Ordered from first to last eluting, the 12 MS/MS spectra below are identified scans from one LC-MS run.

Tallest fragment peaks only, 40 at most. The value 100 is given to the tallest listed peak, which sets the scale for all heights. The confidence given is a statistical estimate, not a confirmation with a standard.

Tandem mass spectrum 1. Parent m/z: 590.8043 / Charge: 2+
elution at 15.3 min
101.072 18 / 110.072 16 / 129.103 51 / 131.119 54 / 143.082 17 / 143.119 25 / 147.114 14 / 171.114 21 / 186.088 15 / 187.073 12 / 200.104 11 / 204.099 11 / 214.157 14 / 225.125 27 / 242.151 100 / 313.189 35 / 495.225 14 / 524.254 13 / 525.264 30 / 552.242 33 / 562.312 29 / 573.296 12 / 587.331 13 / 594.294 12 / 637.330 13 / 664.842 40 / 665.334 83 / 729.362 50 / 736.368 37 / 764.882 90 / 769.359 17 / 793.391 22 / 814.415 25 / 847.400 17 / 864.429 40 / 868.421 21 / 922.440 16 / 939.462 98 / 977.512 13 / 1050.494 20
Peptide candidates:
1) IQAVEDHLAQG: 98%
Calculated monoisotopic mass: 1179.5884 Da | Mass error: +4.8 ppm
Fragment annotation: 242.15 = b2, 939.46 = y9, 313.19 = b3, 525.26 = y10-18(2+), 225.13 = b2-17, 793.39 = b7, 868.42 = y8, 1050.49 = y10-17, 101.07 = Imm-Q, 769.36 = y7, 922.44 = y9-17, 110.07 = Imm-H, 186.09 = y2-18, 214.16 = a2, 495.23 = int EDHL, 977.51 = b9, 187.07 = y2-17, 204.10 = y2

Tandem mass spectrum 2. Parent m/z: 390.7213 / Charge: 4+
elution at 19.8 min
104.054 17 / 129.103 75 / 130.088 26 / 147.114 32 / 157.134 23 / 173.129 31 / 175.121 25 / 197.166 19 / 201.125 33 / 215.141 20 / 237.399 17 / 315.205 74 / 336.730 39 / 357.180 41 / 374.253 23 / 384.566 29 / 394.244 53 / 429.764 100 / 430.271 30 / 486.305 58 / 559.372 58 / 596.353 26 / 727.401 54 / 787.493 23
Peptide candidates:
1) LENMTLADLGKAKR: 99%
Calculated monoisotopic mass: 1558.8501 Da | Mass error: +3.8 ppm
Fragment annotation: 429.76 = y8(2+), 486.31 = y9(2+), 559.37 = y5, 394.24 = y7(2+), 357.18 = b3, 336.73 = y6(2+), 175.12 = y1, 374.25 = y3, 787.49 = y7, 215.14 = a2, 104.05 = Imm-M

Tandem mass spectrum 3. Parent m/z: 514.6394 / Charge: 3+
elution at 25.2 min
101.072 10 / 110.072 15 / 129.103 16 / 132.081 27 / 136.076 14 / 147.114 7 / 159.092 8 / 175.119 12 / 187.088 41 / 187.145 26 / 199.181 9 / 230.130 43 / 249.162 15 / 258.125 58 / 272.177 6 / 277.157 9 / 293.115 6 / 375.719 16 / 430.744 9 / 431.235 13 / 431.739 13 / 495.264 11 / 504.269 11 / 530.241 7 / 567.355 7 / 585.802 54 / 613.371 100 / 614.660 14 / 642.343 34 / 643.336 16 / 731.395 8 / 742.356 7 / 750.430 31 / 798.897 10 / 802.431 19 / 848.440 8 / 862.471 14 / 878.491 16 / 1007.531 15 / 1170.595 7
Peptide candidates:
1) VEKIPLPDFVKEK: 90%
Calculated monoisotopic mass: 1540.8865 Da | Mass error: +6.4 ppm
Fragment annotation: 129.10 = y1-18, 862.47 = y7, 431.74 = y7(2+), 147.11 = y1, 567.36 = b5
Further peaks fit a co-eluting peptide: AWIYEQHPELVR/3 at m/z 514.27, with 175.12 = y1, 258.13 = b2, 613.37 = y5, 750.43 = y6, 1007.53 = y8, 1170.60 = y9

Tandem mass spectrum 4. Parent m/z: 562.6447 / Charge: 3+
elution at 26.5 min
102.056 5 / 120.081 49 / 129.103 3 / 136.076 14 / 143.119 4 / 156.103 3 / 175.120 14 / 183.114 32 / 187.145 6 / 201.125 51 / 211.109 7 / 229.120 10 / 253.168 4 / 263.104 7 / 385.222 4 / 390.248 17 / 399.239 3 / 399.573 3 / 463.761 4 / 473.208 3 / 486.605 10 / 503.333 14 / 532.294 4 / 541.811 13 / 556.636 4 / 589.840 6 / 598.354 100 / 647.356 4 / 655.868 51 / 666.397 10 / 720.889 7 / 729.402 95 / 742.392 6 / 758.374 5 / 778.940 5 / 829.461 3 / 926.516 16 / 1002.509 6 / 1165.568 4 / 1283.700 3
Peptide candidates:
1) EVFDLRPYYISKR: 99%
Calculated monoisotopic mass: 1684.8937 Da | Mass error: +11.0 ppm
Fragment annotation: 598.35 = y9(2+), 729.40 = y11(2+), 201.13 = a2, 655.87 = y10(2+), 120.08 = Imm-F, 390.25 = y3, 926.52 = y7, 175.12 = y1, 503.33 = y4, 136.08 = Imm-Y, 541.81 = y8(2+), 666.40 = y5, 229.12 = b2, 486.61 = y11(3+), 263.10 = int FD, 720.89 = y11-17(2+), 211.11 = b2-18, 1002.51 = b8-18, 742.39 = b6-18, 589.84 = y9-17(2+), 778.94 = y12(2+), 102.06 = a1, 647.36 = y10-17(2+), 1165.57 = b9-18, 463.76 = y7(2+), 556.64 = precursor-18(3+), 532.29 = int FDLR, 385.22 = int DLR, 473.21 = b4-18, 829.46 = y6

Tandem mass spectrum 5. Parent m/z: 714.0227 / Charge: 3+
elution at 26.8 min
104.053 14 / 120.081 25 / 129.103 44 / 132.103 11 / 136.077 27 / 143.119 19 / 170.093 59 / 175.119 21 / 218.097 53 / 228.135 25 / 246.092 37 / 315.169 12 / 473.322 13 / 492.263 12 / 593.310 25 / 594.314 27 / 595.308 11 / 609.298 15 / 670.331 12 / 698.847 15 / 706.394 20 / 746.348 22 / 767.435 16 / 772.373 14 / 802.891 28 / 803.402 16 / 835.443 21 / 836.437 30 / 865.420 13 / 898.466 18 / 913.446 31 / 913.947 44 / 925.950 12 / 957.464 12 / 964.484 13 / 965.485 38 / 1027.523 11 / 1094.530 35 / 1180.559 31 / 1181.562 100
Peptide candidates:
1) INSPGGAFGPSQEMYMAVKR: 99%
Calculated monoisotopic mass: 2139.0241 Da | Mass error: +10.3 ppm
Fragment annotation: 913.95 = y17(2+) iso1, 913.45 = y17(2+), 136.08 = Imm-Y, 228.14 = b2, 120.08 = Imm-F, 175.12 = y1, 898.47 = y7, 767.44 = y6, 609.30 = y17(3+), 698.85 = y12(2+), 772.37 = y13(2+), 104.05 = Imm-M, 473.32 = y4, 670.33 = y11(2+), 315.17 = b3, 1027.52 = y8
Further peaks fit a co-eluting peptide: NMSEEEITSMVR/2 at m/z 713.33, with 246.09 = b2, 492.26 = y4, 593.31 = y5, 706.39 = y6, 835.44 = y7, 964.48 = y8, 1180.56 = y10

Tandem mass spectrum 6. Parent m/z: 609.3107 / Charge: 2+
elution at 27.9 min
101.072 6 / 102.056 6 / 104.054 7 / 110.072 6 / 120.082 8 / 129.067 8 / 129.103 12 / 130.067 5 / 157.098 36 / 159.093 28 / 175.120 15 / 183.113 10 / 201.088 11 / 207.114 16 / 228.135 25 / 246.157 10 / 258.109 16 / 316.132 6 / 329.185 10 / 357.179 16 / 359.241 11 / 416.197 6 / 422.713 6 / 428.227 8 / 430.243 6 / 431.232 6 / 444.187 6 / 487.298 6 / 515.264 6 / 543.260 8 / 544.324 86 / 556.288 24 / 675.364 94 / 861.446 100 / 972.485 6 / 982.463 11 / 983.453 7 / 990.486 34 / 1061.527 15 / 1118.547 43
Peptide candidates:
1) VGAEWMGQLAR: 99%
Calculated monoisotopic mass: 1216.6023 Da | Mass error: +3.8 ppm
Fragment annotation: 861.45 = y7, 675.36 = y6, 544.32 = y5, 1118.55 = y10, 157.10 = b2, 990.49 = y8, 159.09 = Imm-W, 228.14 = b3, 258.11 = int GAE, 357.18 = b4, 1061.53 = y9, 175.12 = y1, 129.10 = a2, 201.09 = int AE, 359.24 = y3, 329.19 = a4, 246.16 = y2, 543.26 = b5, 129.07 = int GA, 104.05 = Imm-M, 316.13 = int EW, 102.06 = Imm-E, 101.07 = Imm-Q, 422.71 = y7-17(2+), 972.49 = y8-18, 487.30 = y4, 515.26 = a5, 444.19 = int GAEW

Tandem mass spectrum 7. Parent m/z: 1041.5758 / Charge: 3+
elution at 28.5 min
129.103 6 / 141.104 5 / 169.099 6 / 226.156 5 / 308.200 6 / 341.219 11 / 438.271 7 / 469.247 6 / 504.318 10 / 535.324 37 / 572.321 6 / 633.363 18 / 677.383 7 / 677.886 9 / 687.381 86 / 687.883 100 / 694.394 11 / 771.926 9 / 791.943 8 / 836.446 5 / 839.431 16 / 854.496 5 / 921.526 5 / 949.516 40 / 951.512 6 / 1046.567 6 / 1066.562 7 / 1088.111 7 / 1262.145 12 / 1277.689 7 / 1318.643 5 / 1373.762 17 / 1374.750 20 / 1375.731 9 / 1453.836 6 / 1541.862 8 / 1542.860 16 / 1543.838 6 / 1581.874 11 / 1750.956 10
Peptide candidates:
1) APSPKPSGNIPPPIVEPAPPLPDGYVPPPPK: 90%
Calculated monoisotopic mass: 3121.6852 Da | Mass error: +6.5 ppm
Fragment annotation: 687.88 = y13(2+) iso1, 687.38 = y13(2+), 949.52 = b10, 535.32 = y5, 633.36 = int PPPIVE, 1373.76 = y13, 341.22 = y3, 1581.87 = b16, 504.32 = int PPPIV, 677.89 = b14(2+) iso1, 1541.86 = y15, 438.27 = y4, 1066.56 = y10, 677.38 = b14(2+), 1046.57 = b11, 129.10 = y1-18, 951.51 = y9-18, 308.20 = int IPP, 572.32 = b12(2+), 169.10 = b2, 854.50 = y8, 141.10 = a2, 921.53 = a10, 226.16 = y2-18

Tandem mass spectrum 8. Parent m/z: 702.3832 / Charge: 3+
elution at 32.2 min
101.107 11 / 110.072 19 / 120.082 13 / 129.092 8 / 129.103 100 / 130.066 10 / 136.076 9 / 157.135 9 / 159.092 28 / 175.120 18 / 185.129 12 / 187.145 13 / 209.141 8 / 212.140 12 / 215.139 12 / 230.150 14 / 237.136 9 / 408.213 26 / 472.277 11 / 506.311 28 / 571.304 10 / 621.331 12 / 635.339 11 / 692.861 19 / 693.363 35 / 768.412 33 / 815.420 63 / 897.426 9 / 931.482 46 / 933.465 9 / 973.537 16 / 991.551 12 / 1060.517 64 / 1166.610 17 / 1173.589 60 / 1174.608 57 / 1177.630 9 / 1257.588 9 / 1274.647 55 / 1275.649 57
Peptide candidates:
1) LVHGQIIETWLPFTHASR: 90%
Calculated monoisotopic mass: 2104.1218 Da | Mass error: +2.8 ppm
Fragment annotation: 815.42 = y7, 159.09 = Imm-W, 408.21 = y7(2+), 110.07 = Imm-H, 175.12 = y1, 973.54 = b9-18, 120.08 = Imm-F, 991.55 = b9, 571.30 = y5, 1177.63 = b10

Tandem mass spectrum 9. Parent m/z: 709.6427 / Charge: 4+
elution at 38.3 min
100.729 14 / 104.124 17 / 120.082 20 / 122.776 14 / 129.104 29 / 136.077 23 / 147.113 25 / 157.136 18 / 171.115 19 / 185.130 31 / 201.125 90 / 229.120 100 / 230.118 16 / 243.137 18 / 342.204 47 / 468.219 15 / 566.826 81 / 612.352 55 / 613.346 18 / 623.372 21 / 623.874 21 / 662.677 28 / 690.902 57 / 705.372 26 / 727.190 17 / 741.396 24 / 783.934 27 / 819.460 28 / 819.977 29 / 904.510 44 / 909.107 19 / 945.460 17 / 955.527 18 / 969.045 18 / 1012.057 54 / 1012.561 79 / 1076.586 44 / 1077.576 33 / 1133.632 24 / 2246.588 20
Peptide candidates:
1) DLLASALESQGIAWPVKTTIEPPRDK: 90%
Calculated monoisotopic mass: 2834.5178 Da | Mass error: +8.4 ppm
Fragment annotation: 229.12 = b2, 201.13 = a2, 1012.56 = y18(2+) iso1, 690.90 = y12(2+), 612.35 = y5, 1012.06 = y18(2+), 342.20 = b3, 904.51 = y16(2+), 1076.59 = y19(2+), 185.13 = int LA, 129.10 = y1-18, 819.46 = y14(2+), 783.93 = y13(2+), 147.11 = y1, 741.40 = y6, 171.12 = int GI, 157.14 = int LA-28, 243.14 = int LE, 955.53 = y8

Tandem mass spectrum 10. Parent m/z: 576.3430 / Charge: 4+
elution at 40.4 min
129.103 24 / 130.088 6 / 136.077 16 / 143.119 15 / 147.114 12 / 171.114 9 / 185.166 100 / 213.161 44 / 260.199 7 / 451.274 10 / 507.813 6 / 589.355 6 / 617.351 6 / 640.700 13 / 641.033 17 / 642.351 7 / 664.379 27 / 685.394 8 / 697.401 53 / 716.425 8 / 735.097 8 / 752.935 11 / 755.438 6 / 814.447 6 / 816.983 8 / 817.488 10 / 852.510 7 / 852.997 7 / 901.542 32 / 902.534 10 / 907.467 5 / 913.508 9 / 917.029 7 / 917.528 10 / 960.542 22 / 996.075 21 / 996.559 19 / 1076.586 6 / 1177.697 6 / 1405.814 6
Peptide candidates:
1) VIVASEAKVVEYIGKVDELLK: 99%
Calculated monoisotopic mass: 2301.3195 Da | Mass error: +10.1 ppm
Fragment annotation: 185.17 = a2, 697.40 = y19(3+), 213.16 = b2, 901.54 = y8, 664.38 = y18(3+), 129.10 = y1-18, 960.54 = y17(2+), 996.08 = y18(2+), 641.03 = y17(3+) iso1, 136.08 = Imm-Y, 143.12 = int VA-28, 640.70 = y17(3+), 147.11 = y1, 752.94 = y13(2+), 917.53 = y16(2+) iso1, 451.27 = y8(2+), 817.49 = y14(2+) iso1, 171.11 = int VA, 816.98 = y14(2+), 716.43 = y6, 735.10 = y20(3+), 917.03 = y16(2+), 852.51 = y15(2+), 260.20 = y2, 1177.70 = y10, 130.09 = y1-17, 1405.81 = y12, 589.36 = y10(2+), 617.35 = y5, 507.81 = y9(2+)

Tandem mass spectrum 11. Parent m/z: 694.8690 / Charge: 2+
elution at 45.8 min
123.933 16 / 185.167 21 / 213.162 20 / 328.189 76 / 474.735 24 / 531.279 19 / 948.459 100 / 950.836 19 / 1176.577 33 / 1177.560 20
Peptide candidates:
1) VLDLPFDDLWR: 90%
Calculated monoisotopic mass: 1387.7136 Da | Mass error: +7.1 ppm
Fragment annotation: 948.46 = y7, 328.19 = b3, 1176.58 = y9, 474.74 = y7(2+), 185.17 = a2, 213.16 = b2, 531.28 = y8(2+)

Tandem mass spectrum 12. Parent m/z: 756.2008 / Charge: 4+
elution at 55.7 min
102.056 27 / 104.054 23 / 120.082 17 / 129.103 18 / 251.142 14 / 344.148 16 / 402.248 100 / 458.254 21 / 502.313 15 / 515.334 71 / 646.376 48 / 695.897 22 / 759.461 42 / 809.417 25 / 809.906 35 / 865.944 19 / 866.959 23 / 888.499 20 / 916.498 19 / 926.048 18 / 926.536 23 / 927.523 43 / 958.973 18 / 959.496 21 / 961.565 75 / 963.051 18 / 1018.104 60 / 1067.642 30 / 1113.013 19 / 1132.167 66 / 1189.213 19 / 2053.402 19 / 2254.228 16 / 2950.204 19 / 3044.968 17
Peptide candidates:
1) VDEVVLFKPLLREQIAAIVELMLGGLR: 90%
Calculated monoisotopic mass: 3020.7460 Da | Mass error: +9.3 ppm
Fragment annotation: 402.25 = y4, 961.57 = b17(2+), 515.33 = y5, 1132.17 = b20(2+), 1018.10 = b18(2+), 646.38 = y6, 759.46 = y7, 1067.64 = b19(2+), 102.06 = Imm-E, 104.05 = Imm-M, 888.50 = y8, 926.05 = b16(2+), 120.08 = Imm-F, 344.15 = b3

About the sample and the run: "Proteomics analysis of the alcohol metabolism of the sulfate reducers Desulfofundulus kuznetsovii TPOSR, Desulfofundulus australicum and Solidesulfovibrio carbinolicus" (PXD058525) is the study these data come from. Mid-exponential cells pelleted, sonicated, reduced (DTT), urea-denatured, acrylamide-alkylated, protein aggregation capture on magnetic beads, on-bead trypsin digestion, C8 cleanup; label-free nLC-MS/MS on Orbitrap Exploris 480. The sample: material: cells; genotype: wild type; treatment: electron donor: ethanol; dose: 20 mM; medium: sulfate basal medium with cobalt and vitamin B12; time: mid-exponential phase. Enzyme: trypsin. Note that the data were acquired on Orbitrap Exploris 480 with HCD fragmentation.